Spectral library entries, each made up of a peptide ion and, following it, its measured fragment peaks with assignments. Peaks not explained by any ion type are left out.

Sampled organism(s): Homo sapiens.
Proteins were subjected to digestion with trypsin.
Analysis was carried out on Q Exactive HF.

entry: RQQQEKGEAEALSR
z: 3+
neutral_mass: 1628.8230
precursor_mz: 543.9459
mz: [960.510, 832.421, 798.421, 775.401, 670.329, 646.353, 642.333, 575.314, 541.283, 513.285, 446.271, 428.226, 419.220, 413.226, 285.163, 258.108, 175.119, 102.055]
relInt: [12, 100, 13, 15, 57, 60, 40, 32, 42, 11, 39, 10, 13, 38, 33, 9, 59, 19]
ann: ["y9", "y8", "b6", "y7", "b5", "y6", "a5", "y5", "b4", "a4", "y4", "b7++", "b7-H2O++", "b3", "b2", "internal GEA", "y1", "imm(E)"]
Confidence: 99%

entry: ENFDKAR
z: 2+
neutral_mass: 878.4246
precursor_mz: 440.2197
mz: [733.363, 636.346, 619.325, 489.278, 472.252, 471.265, 431.215, 375.699, 374.251, 373.150, 367.185, 357.225, 318.677, 263.102, 246.156, 244.129, 244.093, 227.065, 226.082, 216.098, 175.119, 158.093, 120.081, 112.087, 102.056]
relInt: [4, 62, 6, 71, 7, 3, 54, 16, 73, 2, 8, 4, 27, 6, 45, 3, 16, 4, 35, 6, 54, 10, 100, 4, 28]
ann: ["y6-NH3", "y5", "y5-NH3", "y4", "y4-NH3", "y4-H2O", "prec-H2O++", "y6++", "y3", "b3-H2O", "y6-NH3++", "y3-NH3", "y5++", "internal FD", "y2", "internal DK", "b2", "b2-NH3", "b2-H2O", "a2", "y1", "y1-NH3", "imm(F)", "imm(R-NH3)", "a1"]
Confidence: 99%